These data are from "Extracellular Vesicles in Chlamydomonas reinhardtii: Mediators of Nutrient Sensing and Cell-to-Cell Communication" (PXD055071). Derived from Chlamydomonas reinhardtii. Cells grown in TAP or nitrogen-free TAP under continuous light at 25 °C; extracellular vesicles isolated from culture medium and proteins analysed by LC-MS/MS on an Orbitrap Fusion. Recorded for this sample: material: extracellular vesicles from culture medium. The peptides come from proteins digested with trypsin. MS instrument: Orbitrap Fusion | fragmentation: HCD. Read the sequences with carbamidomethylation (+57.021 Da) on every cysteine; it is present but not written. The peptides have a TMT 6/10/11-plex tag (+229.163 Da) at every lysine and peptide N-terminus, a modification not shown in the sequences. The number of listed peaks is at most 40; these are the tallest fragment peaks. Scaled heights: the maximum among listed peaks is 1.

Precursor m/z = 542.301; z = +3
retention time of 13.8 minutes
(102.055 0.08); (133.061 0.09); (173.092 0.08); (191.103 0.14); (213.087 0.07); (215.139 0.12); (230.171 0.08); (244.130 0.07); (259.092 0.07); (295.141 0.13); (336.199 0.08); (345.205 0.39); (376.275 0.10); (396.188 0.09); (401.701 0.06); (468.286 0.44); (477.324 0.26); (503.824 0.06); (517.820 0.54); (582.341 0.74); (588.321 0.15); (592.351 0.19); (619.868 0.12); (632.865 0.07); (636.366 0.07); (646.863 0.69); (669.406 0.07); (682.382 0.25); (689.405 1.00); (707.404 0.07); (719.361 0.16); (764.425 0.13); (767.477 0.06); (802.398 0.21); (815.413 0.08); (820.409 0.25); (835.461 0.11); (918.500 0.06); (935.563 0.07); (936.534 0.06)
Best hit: RPAAAAPAVEEAATA
ID confidence: 99%
Runners-up: none
PTMs: only the fixed ones; Elemental formula: C67[13C]4H118N19[15N]O23; Calculated mass: 1623.8783 Da; Explained intensity: 44%; Bond coverage: 7 of 14; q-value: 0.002; Precursor neutral mass: 1623.881 Da
Assigned peaks:
* 102.055 = Imm-E
* 173.092 = y2-H2O
* 191.103 = y2
* 230.171 = tag ion
* 244.130 = y3-H2O
* 259.092 = internal-EE
* 468.286 = b8^2
* 517.820 = b9^2
* 582.341 = b10^2
* 646.863 = b11^2
* 682.382 = b12^2
* 767.477 = b6
* 935.563 = b8